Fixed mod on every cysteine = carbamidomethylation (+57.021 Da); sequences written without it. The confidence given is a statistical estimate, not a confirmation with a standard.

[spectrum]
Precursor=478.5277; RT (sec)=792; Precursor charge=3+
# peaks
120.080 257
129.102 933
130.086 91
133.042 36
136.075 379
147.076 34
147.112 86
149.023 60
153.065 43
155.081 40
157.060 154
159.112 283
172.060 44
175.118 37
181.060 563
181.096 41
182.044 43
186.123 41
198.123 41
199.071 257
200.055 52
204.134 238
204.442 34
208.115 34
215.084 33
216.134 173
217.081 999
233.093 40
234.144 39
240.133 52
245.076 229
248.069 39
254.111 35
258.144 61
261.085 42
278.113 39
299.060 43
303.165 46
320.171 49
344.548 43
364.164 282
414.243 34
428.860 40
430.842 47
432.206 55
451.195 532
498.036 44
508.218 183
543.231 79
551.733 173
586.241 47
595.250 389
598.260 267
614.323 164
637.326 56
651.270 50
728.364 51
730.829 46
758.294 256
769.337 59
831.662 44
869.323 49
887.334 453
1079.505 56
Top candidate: DESSKECFSCGK
Match confidence: 0.99
Not ruled out: -
PTMs: only the fixed ones | Mass error: +1.0 ppm | Explained intensity: 65% | Backbone bonds with an ion: 10 of 11 | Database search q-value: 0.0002 | Protein: 1-phosphatidylinositol 3-phosphate 5-kinase FAB1 (FAB1, P34756) | Protein's organism: Saccharomyces cerevisiae | Neutral mass: 1432.561 Da | Residues the ladder does not order: D1-E2
Annotated peaks: a2 217.081, y1-18 129.102, y4 451.195, y7 887.334, y10^2+ 595.250, y3 364.164, y5 598.260, F immonium 120.080, y6 758.294, y2 204.134, b2 245.076, y8^2+ 508.218, y9^2+ 551.733, int SK 216.134, y1-17 130.086, y1 147.112, int KE 258.144, int ESSK 432.206, int KE-18 240.133, y7-18 869.323, y10-18^2+ 586.241, int SSK 303.165, y2-18 186.123, int SK-18 198.123, int SC 248.069, C(cam) immonium 133.042

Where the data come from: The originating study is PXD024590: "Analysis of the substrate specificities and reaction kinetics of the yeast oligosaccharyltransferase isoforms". The specimen is from Saccharomyces cerevisiae. The digestion used trypsin. Note that the data were acquired on Q Exactive with HCD fragmentation.